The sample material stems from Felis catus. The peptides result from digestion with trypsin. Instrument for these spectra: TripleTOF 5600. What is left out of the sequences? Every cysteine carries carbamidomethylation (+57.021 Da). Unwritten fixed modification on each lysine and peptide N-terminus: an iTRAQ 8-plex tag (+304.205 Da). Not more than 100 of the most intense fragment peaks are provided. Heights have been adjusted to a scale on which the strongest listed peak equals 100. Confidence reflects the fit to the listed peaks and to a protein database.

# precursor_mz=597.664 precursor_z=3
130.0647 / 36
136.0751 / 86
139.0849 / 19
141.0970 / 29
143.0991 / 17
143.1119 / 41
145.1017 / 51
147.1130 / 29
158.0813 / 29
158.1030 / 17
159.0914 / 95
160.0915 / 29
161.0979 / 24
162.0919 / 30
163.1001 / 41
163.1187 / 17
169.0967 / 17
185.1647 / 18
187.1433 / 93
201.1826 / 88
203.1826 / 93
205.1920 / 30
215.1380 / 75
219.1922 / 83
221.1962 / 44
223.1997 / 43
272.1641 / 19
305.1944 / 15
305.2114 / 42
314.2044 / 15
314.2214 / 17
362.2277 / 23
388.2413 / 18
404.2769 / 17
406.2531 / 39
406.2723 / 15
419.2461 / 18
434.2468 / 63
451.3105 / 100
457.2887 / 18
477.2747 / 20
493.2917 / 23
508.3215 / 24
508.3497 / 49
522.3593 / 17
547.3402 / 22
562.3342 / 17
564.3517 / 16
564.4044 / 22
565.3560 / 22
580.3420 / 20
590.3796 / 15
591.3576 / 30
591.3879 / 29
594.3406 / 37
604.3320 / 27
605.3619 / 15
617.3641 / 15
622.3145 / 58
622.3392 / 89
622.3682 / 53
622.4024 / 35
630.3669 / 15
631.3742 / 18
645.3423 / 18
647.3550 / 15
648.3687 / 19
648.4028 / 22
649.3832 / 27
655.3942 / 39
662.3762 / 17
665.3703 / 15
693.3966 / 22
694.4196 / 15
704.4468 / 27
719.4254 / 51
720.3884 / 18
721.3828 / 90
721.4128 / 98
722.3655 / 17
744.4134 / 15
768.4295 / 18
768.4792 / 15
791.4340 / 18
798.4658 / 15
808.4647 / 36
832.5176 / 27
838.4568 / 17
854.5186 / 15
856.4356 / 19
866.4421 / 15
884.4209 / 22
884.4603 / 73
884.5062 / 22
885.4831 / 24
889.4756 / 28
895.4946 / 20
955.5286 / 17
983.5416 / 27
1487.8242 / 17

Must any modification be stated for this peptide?
No, none.

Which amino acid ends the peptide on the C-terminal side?
Lysine, K.

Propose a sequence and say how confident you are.
- TSEVYVWGGGK, confident, 99%

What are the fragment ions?
y1 +K (451.3105), y2 +G (508.3497), y3 +G (565.3560), y5 +WG (808.4647), b1 +T (406.2531), b2 +S (493.2917), b3 +E (622.3392), b4 +V (721.4128), b5 +Y (884.4603), b6 +V (983.5416), y4-NH3 (605.3619), y5-NH3 (791.4340), b3-H2O (604.3320), b5-H2O (866.4421), a3 (594.3406), Y immonium (136.0751), W immonium (159.0914), cleaved tag (305.2114)

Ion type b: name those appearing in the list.
b1, b2, b3, b4, b5 and b6.